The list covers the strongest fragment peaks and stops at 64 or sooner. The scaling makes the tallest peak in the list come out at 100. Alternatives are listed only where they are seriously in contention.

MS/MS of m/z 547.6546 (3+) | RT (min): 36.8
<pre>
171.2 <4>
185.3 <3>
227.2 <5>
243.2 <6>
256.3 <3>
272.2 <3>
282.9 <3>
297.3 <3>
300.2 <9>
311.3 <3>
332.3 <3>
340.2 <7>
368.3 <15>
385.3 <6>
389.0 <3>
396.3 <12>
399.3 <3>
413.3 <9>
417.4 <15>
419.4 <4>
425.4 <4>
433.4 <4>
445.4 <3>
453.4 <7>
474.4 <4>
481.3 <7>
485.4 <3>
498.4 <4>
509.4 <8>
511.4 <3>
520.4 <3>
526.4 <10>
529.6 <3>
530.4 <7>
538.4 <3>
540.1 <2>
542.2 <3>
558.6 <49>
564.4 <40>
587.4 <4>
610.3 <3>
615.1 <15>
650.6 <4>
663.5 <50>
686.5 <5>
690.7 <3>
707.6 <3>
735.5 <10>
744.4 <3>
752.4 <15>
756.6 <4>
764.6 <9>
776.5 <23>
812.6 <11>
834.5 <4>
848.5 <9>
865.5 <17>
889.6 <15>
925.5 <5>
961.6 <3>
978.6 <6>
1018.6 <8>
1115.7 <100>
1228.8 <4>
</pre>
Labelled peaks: y3 +GK(cam)R (417.4) | y4 +F (564.4) | y5 +V (663.5) | y5(2+) (332.3) | y6 +I (776.5) | y7 +L (889.6) | y7(2+) (445.4) | y8 +E (1018.6) | y9 +P (1115.7) | y9(2+) (558.6) | y10 +L (1228.8) | y10(2+) (615.1) | y11(2+) +A (650.6) | y12(2+) +N (707.6) | y14(2+) +GG (764.6) | b2 +LG (171.2) | b5 +GNA (413.3) | b6 +L (526.4) | b8 +PE (752.4) | b9 +L (865.5) | b9(2+) (433.4) | b10 +I (978.6) | y3-H2O (399.3) | b5-NH3 (396.3) | b6-NH3 (509.4) | b9-NH3 (848.5) | b10-NH3 (961.6) | b11-H2O(2+) (530.4) | a6 (498.4)
Peptide call: LGGNALPELIVFGK(cam)R (prob. 70%); none of these (prob. 30%)

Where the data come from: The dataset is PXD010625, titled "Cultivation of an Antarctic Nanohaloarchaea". For digestion, trypsin was used. Measured on Orbitrap Fusion Lumos. Fragment tolerance: 0.5 m/z.